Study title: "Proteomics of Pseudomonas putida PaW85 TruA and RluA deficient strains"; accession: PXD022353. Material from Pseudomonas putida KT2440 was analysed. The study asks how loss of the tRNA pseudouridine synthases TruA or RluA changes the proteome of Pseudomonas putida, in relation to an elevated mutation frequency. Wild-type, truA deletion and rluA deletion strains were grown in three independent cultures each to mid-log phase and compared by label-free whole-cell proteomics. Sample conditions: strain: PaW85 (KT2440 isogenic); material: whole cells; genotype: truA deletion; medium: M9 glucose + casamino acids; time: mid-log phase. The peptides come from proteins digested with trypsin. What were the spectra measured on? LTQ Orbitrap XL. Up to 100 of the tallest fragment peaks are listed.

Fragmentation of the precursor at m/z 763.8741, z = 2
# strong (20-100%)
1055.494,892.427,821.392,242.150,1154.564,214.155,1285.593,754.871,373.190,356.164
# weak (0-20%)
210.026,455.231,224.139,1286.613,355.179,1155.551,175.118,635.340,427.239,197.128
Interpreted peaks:
  175.12 y1
  214.16 a2
  224.14 b2-H2O
  242.15 b2
  355.18 b3-H2O
  356.16 b3-NH3
  373.19 b3
  455.23 b4-NH3
  754.87 prec-H2O^2
  821.39 y7
  892.43 b8
  1055.49 y9
  1154.56 y10
  1285.59 y11
Rank 1: QLMVYAGESNMKR [99%]
Modified residues: none
Formula: C64H107N19O20S2
Theoretical neutral mass: 1525.7381 Da
Share of listed intensity explained: 91%
Bond coverage: 6 of 12
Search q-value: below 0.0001
Source protein: 4-guanidinobutyraldehyde dehydrogenase (kauB, Q88CA3)
Location: 251-263
Observed mass: 1525.734 Da